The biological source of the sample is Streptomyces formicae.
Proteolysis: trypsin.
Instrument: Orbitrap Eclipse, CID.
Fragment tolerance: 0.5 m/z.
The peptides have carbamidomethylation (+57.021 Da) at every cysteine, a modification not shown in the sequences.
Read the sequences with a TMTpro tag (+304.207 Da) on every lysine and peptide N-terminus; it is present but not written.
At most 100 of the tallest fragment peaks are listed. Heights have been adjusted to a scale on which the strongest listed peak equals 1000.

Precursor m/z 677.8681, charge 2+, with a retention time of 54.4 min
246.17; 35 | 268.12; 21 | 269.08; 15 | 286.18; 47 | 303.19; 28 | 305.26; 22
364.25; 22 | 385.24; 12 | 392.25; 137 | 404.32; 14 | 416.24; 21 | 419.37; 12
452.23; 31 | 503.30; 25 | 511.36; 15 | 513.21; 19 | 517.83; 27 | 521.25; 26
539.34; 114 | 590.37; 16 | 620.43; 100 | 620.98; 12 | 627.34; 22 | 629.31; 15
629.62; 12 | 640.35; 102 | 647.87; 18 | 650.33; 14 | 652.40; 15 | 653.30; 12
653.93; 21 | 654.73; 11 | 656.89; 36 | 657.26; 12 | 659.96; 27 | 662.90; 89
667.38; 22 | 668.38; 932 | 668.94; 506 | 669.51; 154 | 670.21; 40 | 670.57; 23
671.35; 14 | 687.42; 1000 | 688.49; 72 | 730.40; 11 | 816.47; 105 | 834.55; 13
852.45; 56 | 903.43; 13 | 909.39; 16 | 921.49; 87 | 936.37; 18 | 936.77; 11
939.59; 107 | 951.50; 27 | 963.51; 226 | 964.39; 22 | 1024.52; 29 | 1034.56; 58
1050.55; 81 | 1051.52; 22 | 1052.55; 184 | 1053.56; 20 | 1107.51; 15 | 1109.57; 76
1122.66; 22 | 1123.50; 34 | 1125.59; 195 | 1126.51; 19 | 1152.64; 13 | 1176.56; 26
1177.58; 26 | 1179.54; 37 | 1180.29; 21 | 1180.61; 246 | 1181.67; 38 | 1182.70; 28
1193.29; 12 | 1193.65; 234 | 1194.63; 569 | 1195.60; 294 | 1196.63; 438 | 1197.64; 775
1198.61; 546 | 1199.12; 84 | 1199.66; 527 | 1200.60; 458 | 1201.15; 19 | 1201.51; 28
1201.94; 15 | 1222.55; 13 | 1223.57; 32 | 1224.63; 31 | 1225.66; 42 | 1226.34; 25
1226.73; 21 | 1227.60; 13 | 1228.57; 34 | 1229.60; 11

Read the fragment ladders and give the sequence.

Neutral precursor mass: 1353.722 Da, from m/z 677.8681 at charge 2+.

From the C-terminus, the y series, with water plus one proton (19.018) as its origin:
y2 303.19: +284.17 = a gap that fits F + H, or H + M(+15.99), or Q + R (order open)
y3 416.24: +113.05 = L/I
y4 503.30: +87.06 = S
y6 687.42: +184.12 = a gap that fits A + L/I, or P + S (order open)
y7 816.47: +129.05 = E
y8 963.51: +147.04 = F
How far from the last y ion to MH+? 391.22 = S with the terminal +304.21

The b ions, taken from the N-terminus, build up from a proton (1.007):
b1 392.25: +391.24 = S with the terminal +304.21
b2 539.34: +147.09 = F
b3 668.38: +129.04 = E
b5 852.45: +184.07 = a gap that fits A + L/I, or P + S (order open)
b6 939.59: +87.14 = S
b7 1052.55: +112.96 = L/I
b8 1180.61: +128.06 = Q
Step from the last b ion to MH+ less water: 156.11 = R

Result: SFE{184.07}SLQR, incomplete where a mass is shown. L is written for L/I.

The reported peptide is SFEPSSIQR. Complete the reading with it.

PS accounts for the 184.07 gap (calc. 184.085).
Calculated mass 1353.721 Da; observed 1353.722 Da.

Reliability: 99%
Assignments: 687.42: y6, 668.38: b3, 668.94: p-H2O(2+), 1180.61: b8, 963.51: y8, 1052.55: b7, 392.25: b1, 539.34: b2, 939.59: b6, 816.47: y7, 640.35: a3, 921.49: b6-H2O, 688.49: y6 iso1, 1034.56: b7-H2O, 852.45: b5, 286.18: y2-NH3, 1181.67: b8 iso1, 303.19: y2, 521.25: b2-H2O, 503.30: y4, 964.39: y8 iso1, 364.25: a1, 416.24: y3, 1053.56: b7 iso1